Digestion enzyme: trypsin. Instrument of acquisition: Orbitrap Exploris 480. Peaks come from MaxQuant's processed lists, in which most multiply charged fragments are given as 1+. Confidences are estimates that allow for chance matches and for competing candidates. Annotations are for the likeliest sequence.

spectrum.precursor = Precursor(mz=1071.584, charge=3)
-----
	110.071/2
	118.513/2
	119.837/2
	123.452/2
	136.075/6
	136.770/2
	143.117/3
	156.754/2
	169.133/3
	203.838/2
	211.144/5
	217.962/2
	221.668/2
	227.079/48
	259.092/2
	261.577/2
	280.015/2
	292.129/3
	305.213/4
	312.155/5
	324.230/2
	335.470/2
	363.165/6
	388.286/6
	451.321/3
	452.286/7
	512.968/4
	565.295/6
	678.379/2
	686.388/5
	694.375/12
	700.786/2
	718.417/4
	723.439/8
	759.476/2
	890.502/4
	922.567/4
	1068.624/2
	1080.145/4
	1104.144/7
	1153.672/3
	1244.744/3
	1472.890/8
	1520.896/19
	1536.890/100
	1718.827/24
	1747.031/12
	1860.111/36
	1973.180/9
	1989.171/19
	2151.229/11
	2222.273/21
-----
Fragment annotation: 136.075 is imm. Y | 211.144 is internal-LP | 259.092 is internal-EE | 292.129 is internal-QY | 305.213 is intact tag | 324.230 is internal-PLI | 363.165 is internal-QYA | 452.286 is internal-PLIQ | 686.388 is internal-PLIQYA | 694.375 is b3 | 890.502 is b5 | 1472.890 is b8-64 | 1536.890 is b8 | 1747.031 is b10 | 1860.111 is b11 | 2151.229 is b13 | 2222.273 is b14
Likeliest peptide: [TMTpro]-EM[Oxidation]LPVVDK[TMTpro]PLIQYAVEEAMAAGIT
Match probability: 45%
Runners-up: [TMTpro]-EMLP[Oxidation]VVDK[TMTpro]PLIQYAVEEAMAAGIT, 30%; another sequence or form, 25%
Precursor neutral mass: 3211.730 Da